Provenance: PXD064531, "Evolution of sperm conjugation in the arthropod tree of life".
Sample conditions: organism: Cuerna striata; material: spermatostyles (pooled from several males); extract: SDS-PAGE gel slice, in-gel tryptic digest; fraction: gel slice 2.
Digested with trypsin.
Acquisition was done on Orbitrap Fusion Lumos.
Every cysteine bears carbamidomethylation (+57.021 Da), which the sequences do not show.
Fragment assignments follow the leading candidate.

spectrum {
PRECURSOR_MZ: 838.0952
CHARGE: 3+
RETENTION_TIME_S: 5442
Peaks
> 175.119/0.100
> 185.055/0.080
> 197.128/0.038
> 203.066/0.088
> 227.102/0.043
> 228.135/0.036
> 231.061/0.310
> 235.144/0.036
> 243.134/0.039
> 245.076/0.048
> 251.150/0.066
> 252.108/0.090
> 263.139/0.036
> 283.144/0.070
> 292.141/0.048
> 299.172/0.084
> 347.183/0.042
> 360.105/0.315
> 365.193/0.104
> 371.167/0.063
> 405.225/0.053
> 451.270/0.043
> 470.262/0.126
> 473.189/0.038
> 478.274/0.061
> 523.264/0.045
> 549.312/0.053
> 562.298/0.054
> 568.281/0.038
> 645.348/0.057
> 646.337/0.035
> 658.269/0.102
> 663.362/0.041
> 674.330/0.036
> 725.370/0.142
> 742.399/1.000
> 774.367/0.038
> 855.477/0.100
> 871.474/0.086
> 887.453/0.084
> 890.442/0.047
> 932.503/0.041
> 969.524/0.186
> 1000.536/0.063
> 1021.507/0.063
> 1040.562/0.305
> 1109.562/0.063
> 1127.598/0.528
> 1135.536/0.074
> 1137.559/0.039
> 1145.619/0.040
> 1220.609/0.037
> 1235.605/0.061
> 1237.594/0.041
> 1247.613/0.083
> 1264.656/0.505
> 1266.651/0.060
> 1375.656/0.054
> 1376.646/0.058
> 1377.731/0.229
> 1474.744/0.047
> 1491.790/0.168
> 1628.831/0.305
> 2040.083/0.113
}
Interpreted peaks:
mz,ion
175.119,y1 +R
451.270,y3 +LY
645.348,y5 +GH
742.399,y6 +P
855.477,y7 +I
969.524,y8 +N
1040.562,y9 +A
1127.598,y10 +S
1264.656,y11 +H
1377.731,y12 +I
1491.790,y13 +N
1628.831,y14 +H
871.474,y15(2+) +L
2040.083,y18 +NAL
231.061,b2 +DD
360.105,b3 +E
473.189,b4 +L
658.269,b6 +NA
1021.507,b9 +LLH
1135.536,b10 +N
568.281,b10(2+)
725.370,y6-NH3
1247.613,y11-NH3
1474.744,y13-NH3
203.066,a2
228.135,internal-LN
243.134,internal-EL
245.076,internal-DE
251.150,internal-LH
252.108,internal-HN
292.141,internal-PGH
299.172,internal-LNA
365.193,internal-LHN
405.225,internal-IPGH
478.274,internal-LLHN
Suggested sequence: DDELNALLHNIHSANIPGHLYR
Probability correct: 99%
Precursor mass error: +0.8 ppm
Share of listed intensity explained: 79%
Backbone bonds with an ion: 17 of 21
Protein: Fatty acid synthase (g.38084, A0A1B6FRX1)
Protein positions: 292-313
Residues whose order the peaks leave open: N5-A6, G18-H19, L20-Y21